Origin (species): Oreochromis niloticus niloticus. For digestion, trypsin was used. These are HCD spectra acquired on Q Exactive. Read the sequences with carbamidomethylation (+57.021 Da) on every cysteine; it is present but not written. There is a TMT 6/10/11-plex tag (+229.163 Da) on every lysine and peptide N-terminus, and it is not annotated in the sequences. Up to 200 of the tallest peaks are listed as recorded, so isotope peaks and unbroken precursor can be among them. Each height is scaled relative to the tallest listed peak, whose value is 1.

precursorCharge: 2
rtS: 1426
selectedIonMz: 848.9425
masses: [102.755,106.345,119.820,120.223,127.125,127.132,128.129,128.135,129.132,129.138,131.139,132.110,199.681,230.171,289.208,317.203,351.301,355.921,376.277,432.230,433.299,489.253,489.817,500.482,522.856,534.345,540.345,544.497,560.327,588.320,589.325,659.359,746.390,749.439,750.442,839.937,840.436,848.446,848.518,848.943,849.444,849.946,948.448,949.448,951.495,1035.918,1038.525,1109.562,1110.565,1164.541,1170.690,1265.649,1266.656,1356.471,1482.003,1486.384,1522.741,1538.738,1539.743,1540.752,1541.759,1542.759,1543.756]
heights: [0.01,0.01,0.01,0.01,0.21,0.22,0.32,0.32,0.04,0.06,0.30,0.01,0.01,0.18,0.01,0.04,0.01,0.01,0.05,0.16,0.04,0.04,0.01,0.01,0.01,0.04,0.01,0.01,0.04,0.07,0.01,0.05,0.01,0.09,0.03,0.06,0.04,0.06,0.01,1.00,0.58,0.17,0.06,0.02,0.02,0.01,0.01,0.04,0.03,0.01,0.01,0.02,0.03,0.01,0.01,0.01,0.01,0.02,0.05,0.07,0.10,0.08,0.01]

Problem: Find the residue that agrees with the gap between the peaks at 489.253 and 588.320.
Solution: For a gap of 99.067, the match is valine (V), with residue mass 99.068.

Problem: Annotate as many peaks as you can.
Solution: 127.125 = tag reporter, 127.132 = tag reporter, 128.129 = tag reporter, 128.135 = tag reporter, 129.132 = tag reporter, 129.138 = tag reporter, 131.139 = tag reporter, 230.171 = tag ion, 289.208 = a1, 317.203 = b1, 376.277 = y1, 432.230 = b2, 433.299 = y2, 489.253 = b3, 534.345 = y3, 560.327 = a4, 588.320 = b4, 589.325 = b4 iso1, 659.359 = b5, 746.390 = b6, 749.439 = y5, 750.442 = y5 iso1, 839.937 = parent-18^2+, 840.436 = parent-18^2+ iso1, 848.943 = parent^2+, 849.444 = parent^2+ iso1, 849.946 = parent^2+ iso2, 948.448 = b8, 949.448 = b8 iso1, 951.495 = y7, 1038.525 = y8, 1109.562 = y9, 1110.565 = y9 iso1, 1265.649 = y11

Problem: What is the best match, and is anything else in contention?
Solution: SDGVASSDSQTGK
Certainty: very strong, 99%

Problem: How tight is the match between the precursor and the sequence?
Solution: Since the calculated m/z is 848.9413, the error works out to +1.4 ppm.

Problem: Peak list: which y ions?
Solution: y1, y2, y3, y5, y7, y8, y9 and y11.

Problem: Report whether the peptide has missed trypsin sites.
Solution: None were missed.

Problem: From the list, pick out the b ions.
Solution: b1, b2, b3, b4, b5, b6 and b8.